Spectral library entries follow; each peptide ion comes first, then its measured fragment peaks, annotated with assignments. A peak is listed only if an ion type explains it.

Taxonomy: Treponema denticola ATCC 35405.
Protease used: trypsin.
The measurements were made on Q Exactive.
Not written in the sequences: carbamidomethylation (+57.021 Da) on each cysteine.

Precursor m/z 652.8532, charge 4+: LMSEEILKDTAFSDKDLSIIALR
120.081 68 imm F
175.119 43 y1+
189.087 36 internal SE-CO
199.071 12 internal SE-H2O
201.123 12 internal LS
215.139 14 internal EI-CO
217.082 66 internal SE
217.137 100 a2+
242.186 11 internal LK
243.133 11 internal EI
244.129 18 internal KD
259.092 15 internal EE
288.203 11 y2+
328.114 11 internal SEE-H2O
346.124 80 internal SEE
359.240 29 y3+
459.208 27 internal SEEI
472.324 39 y4+
477.163 13 internal MSEE
585.409 28 y5+
672.440 76 y6+
785.526 64 y7+
832.943 12 y15++
896.993 23 y16++
900.552 73 y8+
953.531 16 y17++
1028.649 21 y9+
1143.669 17 y10+
1230.707 28 y11+
1377.774 15 y12+
ID confidence: 0.99

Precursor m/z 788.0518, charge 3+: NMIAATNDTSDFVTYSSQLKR
120.081 16 imm F
136.076 9 imm Y
143.082 7 internal AA
157.134 6 internal IA-CO
173.092 7 internal AT
175.119 35 y1+
185.129 15 internal IA
216.098 12 internal TN
218.096 100 a2+
229.064 10 b2-NH3+
230.078 12 internal ND
246.091 89 b2+
303.214 8 y2+
313.115 6 internal TND-H2O
331.125 20 internal TND
342.147 10 b3-NH3+
359.175 48 b3+
631.388 15 y5+
718.421 38 y6+
881.485 34 y7+
982.532 83 y8+
1081.601 39 y9+
1228.669 32 y10+
1343.697 18 y11+
1430.729 26 y12+
1531.777 15 y13+
1646.804 8 y14+
ID confidence: 0.99

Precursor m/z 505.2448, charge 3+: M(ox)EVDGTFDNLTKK
120.081 100 imm F
129.102 83 y1-H2O+
130.086 17 y1-NH3+
147.113 22 y1+
249.090 8 a2+
257.197 6 y2-H2O+
275.208 20 y2+
277.086 9 b2+
312.156 7 b3-CH4SO+
376.154 7 b3+
376.255 12 y3+
489.339 5 y4+
585.251 6 b6-CH4SO+
603.383 9 y5+
718.410 12 y6+
865.479 6 y7+
ID confidence: 0.99